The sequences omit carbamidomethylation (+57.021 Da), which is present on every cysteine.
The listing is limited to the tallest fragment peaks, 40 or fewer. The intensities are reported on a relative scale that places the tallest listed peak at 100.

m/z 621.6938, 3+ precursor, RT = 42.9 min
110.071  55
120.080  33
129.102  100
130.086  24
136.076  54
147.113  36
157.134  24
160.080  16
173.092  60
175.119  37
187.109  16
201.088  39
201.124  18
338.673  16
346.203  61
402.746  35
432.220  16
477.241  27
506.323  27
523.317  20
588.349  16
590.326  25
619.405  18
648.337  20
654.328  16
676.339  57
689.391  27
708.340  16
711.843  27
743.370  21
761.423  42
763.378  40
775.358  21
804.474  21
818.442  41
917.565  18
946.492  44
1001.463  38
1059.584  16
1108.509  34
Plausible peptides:
1. VLRHNALIQEVISQSR - fairly high, 90%
Mods: none | Matched intensity: 36% | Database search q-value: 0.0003 | Observed mass: 1862.060 Da | Order not fixed by the main ion series: V1-H4, N5-A6, S13-S15
Fragment annotation: Imm-H at 110.071, y1+ at 175.119, b6++ at 346.203, b7++ at 402.746, y4+ at 477.241, b4+ at 506.323, b9++ at 523.317, y5+ at 590.326, y6+ at 689.391, b7+ at 804.474, y7+ at 818.442, b8+ at 917.565, y8+ at 946.492, y9+ at 1059.584

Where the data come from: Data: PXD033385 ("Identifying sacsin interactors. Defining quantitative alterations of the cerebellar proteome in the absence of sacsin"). Species in the dataset: Homo sapiens and Mus musculus. Recorded for this sample: strain: C57BL/6; material: cerebellum; genotype: wild type; extract: whole tissue lysate (8 M urea); method: Orbitrap Exploris 480. The sample was digested using trypsin. Fragmentation used: HCD.